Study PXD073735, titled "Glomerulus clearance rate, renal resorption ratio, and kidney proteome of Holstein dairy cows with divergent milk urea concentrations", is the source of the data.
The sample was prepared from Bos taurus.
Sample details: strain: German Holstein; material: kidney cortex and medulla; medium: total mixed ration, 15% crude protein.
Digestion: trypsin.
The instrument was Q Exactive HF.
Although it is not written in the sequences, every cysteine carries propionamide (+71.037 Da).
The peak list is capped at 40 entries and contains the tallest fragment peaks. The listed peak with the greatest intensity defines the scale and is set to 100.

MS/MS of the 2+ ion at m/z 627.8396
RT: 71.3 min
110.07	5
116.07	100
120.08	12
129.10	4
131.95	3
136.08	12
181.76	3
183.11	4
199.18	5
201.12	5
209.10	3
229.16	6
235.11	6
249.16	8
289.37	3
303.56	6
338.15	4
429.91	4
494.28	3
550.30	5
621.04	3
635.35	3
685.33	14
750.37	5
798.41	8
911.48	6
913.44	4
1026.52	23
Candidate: LYAEHALLDLP, confident
PTMs: none | Formula: C59H91N13O17 | Mass error: -0.7 ppm | Explained intensity: 73% | Source protein: Ceramide-1-phosphate transfer protein (CPTP, Q0VCQ0) | Position in protein: 204-214 | Species: Bos taurus | Neutral mass: 1253.665 Da
Ion assignments: 110.07 imm H | 116.07 y1+ | 136.08 imm Y | 209.10 int. HA | 229.16 y2+ | 235.11 int. YA | 249.16 a2+ | 338.15 int. AEH | 685.33 b6+ | 798.41 b7+ | 911.48 b8+ | 1026.52 b9+